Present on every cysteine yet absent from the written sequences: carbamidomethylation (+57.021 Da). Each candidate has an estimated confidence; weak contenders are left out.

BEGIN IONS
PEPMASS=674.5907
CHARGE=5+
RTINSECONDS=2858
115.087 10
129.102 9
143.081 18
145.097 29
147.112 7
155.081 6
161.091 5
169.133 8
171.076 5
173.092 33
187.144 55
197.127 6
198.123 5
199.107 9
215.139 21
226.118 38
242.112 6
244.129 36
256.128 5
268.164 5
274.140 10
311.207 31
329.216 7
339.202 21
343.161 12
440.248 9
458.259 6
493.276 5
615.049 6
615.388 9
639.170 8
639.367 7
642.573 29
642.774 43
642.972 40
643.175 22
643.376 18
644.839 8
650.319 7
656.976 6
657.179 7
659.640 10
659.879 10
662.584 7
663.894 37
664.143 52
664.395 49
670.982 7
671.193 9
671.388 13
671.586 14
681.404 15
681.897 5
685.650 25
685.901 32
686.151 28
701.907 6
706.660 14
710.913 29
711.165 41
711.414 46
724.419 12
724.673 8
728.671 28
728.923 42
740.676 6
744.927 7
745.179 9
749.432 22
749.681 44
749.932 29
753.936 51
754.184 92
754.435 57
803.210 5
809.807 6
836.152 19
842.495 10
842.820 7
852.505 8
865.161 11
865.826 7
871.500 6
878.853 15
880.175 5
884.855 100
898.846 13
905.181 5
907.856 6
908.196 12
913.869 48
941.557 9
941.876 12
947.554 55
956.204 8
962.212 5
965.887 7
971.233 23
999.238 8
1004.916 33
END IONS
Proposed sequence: AATITATSPGALWGLDRVTFRRIIVKNNAKK [90%]
Elemental formula: C151H254N46O41
Theoretical neutral mass: 3367.9205 Da
Intensity explained: 27%
Bonds covered: 11 of 30
Source protein: cAMP-dependent protein kinase type II-beta regulatory subunit (PRKAR2B, P31323)
Order not shown by the fragments: G10-A11, L12-D16, R17-K30
What each peak is: 115.087 a2 | 129.102 y1-H2O | 143.081 b2 | 147.112 y1 | 226.118 b3-H2O | 242.112 internal-SPG | 244.129 b3 | 256.128 internal-TAT-H2O | 274.140 internal-TAT | 329.216 y3-NH3 | 339.202 b4-H2O | 343.161 internal-TSPG | 440.248 b5-H2O | 458.259 b5 | 615.049 y15+++ | 615.388 y15+++ isotope | 670.982 parent-H2O^5 | 671.193 parent-NH3^5 | 671.388 parent-NH3^5 isotope | 671.586 parent-NH3^5 2nd isotope | 809.807 y20+++ | 852.505 y22+++ | 884.855 y23+++ | 913.869 y24+++ | 947.554 y25+++ | 971.233 y26+++ | 1004.916 y27+++

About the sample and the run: Material from Homo sapiens was analysed. Digestion was done with trypsin. For these spectra the fragmentation method was HCD.